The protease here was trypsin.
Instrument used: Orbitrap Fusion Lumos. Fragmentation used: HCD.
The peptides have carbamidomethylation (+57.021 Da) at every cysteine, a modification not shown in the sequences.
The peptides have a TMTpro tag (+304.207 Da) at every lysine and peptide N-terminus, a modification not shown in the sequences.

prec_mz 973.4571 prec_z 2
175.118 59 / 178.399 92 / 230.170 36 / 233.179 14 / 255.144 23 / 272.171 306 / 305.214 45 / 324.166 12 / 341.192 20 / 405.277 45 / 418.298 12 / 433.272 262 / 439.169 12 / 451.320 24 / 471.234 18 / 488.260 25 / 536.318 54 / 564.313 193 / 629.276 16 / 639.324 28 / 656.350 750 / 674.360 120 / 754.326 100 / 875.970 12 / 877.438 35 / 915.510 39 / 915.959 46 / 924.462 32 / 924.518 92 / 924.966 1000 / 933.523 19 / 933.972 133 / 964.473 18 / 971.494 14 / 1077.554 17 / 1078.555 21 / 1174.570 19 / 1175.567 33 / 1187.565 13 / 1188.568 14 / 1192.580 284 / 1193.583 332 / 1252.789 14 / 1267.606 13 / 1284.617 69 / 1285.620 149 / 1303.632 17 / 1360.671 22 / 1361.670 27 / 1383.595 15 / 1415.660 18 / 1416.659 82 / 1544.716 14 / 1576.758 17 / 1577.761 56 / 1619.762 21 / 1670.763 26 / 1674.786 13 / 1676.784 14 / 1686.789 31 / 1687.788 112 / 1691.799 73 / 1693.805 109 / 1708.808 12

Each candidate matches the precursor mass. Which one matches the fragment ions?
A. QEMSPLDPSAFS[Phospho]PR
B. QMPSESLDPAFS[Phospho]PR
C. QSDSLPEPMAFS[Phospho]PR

QMPSESLDPAFS[Phospho]PR, choice B. A count of matched b and y ions gives 6 for A, 11 for B and 5 for C.

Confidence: very high
Ion assignments: 656.350 y6-98; 1193.583 b8 13C; 272.171 y2; 1192.580 b8; 433.272 b1; 564.313 b2; 754.326 y6; 1284.617 y12-98; 175.118 y1; 536.318 a2; 405.277 a1; 305.214 intact tag; 877.438 b5; 924.462 prec-98^2; 1361.670 b10 13C; 488.260 y4-98; 255.144 y2-17; 1360.671 b10; 1078.555 b7 13C; 341.192 y3-98; 1174.570 b8-18; 1415.660 y13-98; 964.473 b6; 1077.554 b7; 1576.758 b12-98; 629.276 int PSESLD; 1188.568 y11-98 13C; 971.494 y9-98; 1187.565 y11-98; 439.169 y3